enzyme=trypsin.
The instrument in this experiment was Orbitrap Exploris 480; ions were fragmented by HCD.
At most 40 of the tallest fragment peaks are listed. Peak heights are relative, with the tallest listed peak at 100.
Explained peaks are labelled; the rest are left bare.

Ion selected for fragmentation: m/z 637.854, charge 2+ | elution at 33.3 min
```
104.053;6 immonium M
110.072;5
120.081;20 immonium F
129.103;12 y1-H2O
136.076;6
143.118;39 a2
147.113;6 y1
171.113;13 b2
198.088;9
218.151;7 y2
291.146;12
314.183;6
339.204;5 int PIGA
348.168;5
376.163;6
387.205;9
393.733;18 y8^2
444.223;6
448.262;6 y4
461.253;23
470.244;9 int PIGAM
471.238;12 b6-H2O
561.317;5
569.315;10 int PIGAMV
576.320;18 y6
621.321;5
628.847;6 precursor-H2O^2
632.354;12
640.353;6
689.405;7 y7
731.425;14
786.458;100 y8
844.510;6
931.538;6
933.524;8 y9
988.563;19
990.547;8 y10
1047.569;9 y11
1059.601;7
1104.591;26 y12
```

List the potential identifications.
GLGGGFPIGAMVAK
Certainty: 0.99

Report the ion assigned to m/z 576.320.
mz=576.320; ion=y6; description=the last 6 residues (GAMVAK), charge 1+